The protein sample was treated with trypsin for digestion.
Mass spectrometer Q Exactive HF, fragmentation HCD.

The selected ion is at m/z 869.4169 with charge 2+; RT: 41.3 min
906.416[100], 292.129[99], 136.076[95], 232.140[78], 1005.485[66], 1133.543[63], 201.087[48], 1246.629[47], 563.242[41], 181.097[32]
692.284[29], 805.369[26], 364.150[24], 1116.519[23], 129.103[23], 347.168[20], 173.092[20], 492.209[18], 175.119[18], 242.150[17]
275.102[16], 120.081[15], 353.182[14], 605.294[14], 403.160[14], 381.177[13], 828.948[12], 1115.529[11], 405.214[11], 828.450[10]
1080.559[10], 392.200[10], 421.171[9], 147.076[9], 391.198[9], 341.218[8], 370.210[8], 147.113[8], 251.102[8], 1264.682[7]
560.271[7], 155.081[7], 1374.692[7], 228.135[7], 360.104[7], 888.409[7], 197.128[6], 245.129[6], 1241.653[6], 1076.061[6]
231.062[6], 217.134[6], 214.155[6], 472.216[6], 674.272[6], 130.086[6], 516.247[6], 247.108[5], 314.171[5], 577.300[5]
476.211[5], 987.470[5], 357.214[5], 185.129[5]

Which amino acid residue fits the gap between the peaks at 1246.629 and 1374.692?
The match is glutamine (Q): gap 128.063, residue mass 128.059.

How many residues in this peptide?
Length: 15 residues.

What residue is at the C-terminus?
Arginine (R)

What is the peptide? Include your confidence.
AEYQLQVTLESEDGR (prob. 0.99)

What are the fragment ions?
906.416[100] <y8>, 292.129[99] <int YQ>, 136.076[95] <imm. Y>, 232.140[78] <y2>, 1005.485[66] <y9>, 1133.543[63] <y10>, 201.087[48] <b2>, 1246.629[47] <y11>, 563.242[41] <y5>, 181.097[32] <unknown>
692.284[29] <y6>, 805.369[26] <y7>, 364.150[24] <b3>, 1116.519[23] <y10-17>, 129.103[23] <unknown>, 347.168[20] <y3>, 173.092[20] <a2>, 492.209[18] <b4>, 175.119[18] <y1>, 242.150[17] <int QL>
275.102[16] <unknown>, 120.081[15] <unknown>, 353.182[14] <unknown>, 605.294[14] <b5>, 403.160[14] <int EYQ-18>, 381.177[13] <unknown>, 828.948[12] <unknown>, 1115.529[11] <y10-18>, 405.214[11] <int YQL>, 828.450[10] <unknown>
1080.559[10] <unknown>, 392.200[10] <unknown>, 421.171[9] <int EYQ>, 147.076[9] <unknown>, 391.198[9] <unknown>, 341.218[8] <int LQV>, 370.210[8] <int QLQ>, 147.113[8] <unknown>, 251.102[8] <unknown>, 1264.682[7] <unknown>
560.271[7] <unknown>, 155.081[7] <unknown>, 1374.692[7] <y12>, 228.135[7] <int QV>, 360.104[7] <unknown>, 888.409[7] <y8-18>, 197.128[6] <unknown>, 245.129[6] <unknown>, 1241.653[6] <unknown>, 1076.061[6] <unknown>
231.062[6] <unknown>, 217.134[6] <unknown>, 214.155[6] <int QL-28>, 472.216[6] <unknown>, 674.272[6] <y6-18>, 130.086[6] <unknown>, 516.247[6] <unknown>, 247.108[5] <unknown>, 314.171[5] <unknown>, 577.300[5] <a5>
476.211[5] <y4>, 987.470[5] <y9-18>, 357.214[5] <unknown>, 185.129[5] <unknown>

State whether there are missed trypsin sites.
No, none.

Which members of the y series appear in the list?
y1, y2, y3, y4, y5, y6, y7, y8, y9, y10, y11 and y12.